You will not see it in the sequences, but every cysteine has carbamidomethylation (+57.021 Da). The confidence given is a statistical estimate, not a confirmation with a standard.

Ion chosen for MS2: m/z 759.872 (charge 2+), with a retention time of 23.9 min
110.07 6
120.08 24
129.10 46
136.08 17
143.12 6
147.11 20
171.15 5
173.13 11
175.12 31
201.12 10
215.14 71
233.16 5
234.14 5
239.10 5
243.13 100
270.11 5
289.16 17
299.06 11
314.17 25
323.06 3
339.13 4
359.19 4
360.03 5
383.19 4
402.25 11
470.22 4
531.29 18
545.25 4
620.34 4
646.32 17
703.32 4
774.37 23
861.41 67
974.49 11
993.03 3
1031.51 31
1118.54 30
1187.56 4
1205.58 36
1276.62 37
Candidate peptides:
* IEASSGLSQDEINR | 99%
Theoretical neutral mass: 1517.7322 Da | Intensity explained: 76% | Bonds covered: 12 of 13 | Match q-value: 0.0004 | Measured neutral mass: 1517.729 Da
Ion assignments:
110.07 6 unknown
120.08 24 unknown
129.10 46 unknown
136.08 17 unknown
143.12 6 unknown
147.11 20 unknown
171.15 5 unknown
173.13 11 LS-28 internal
175.12 31 y_1
201.12 10 LS internal
215.14 71 a_2
233.16 5 unknown
234.14 5 unknown
239.10 5 unknown
243.13 100 b_2
270.11 5 unknown
289.16 17 y_2
299.06 11 unknown
314.17 25 b_3
323.06 3 unknown
339.13 4 unknown
359.19 4 unknown
360.03 5 unknown
383.19 4 b_4-18
402.25 11 y_3
470.22 4 b_5-18
531.29 18 y_4
545.25 4 b_6
620.34 4 unknown
646.32 17 y_5
703.32 4 unknown
774.37 23 y_6
861.41 67 y_7
974.49 11 y_8
993.03 3 unknown
1031.51 31 y_9
1118.54 30 y_10
1187.56 4 y_11-18
1205.58 36 y_11
1276.62 37 y_12

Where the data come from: Enzyme used for proteolysis: trypsin. Run on Q Exactive HF.